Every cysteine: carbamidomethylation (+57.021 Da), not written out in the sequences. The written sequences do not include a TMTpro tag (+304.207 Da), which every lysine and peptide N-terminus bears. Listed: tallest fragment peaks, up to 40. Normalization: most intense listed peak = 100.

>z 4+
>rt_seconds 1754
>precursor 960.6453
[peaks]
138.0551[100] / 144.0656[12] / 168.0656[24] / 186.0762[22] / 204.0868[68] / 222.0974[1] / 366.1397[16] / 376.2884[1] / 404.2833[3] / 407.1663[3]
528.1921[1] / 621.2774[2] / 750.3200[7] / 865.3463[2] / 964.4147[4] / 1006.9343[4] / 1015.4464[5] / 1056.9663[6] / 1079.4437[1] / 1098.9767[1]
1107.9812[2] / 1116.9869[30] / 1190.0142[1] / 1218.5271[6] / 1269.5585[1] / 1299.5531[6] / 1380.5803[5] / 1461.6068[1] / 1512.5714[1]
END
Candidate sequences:
1) VN[Glycan:HexNAc5Hex4Fuc1]GSCEDVDECATGGR (90%)
Modifications: an N-glycan of composition HexNAc5Hex4Fuc1 on N2; Chemical formula: C142[13C]7H244N28[15N]2O82S2; Theoretical neutral mass: 3838.5462 Da; Mass error: +1.5 ppm; Protein's organism: Homo sapiens; Neutral mass: 3838.552 Da; Order not fixed by the main ion series: G3-E6, C11-R16
Ions assigned: [(138.06, "oxonium HexNAc fragment"), (144.07, "oxonium HexNAc fragment"), (168.07, "oxonium HexNAc-2H2O"), (186.08, "oxonium HexNAc-H2O"), (204.09, "oxonium HexNAc"), (366.14, "oxonium HexHexNAc"), (376.29, "a1"), (404.28, "b1"), (528.19, "oxonium Hex2HexNAc"), (621.28, "y6"), (750.32, "y7"), (865.35, "y8"), (964.41, "y9"), (1015.45, "Y0^2"), (1079.44, "y10"), (1116.99, "Y1^2"), (1190.01, "Y1+Fuc^2"), (1218.53, "Y2^2"), (1299.55, "Y3^2"), (1380.58, "Y4^2"), (1461.61, "Y5^2"), (1512.57, "y14")]

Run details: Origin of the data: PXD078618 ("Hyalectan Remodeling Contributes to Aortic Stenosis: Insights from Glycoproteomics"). This sample is of Homo sapiens origin. The sample: material: aortic valve leaflet; extract: guanidine HCl extract, glycopeptide enriched (HILIC-Z); multiplexed groups: control valve, noncalcified and calcified regions of diseased valve, pooled reference. The sample was digested using trypsin. Fragment spectra were generated by HCD and measured on Orbitrap Ascend.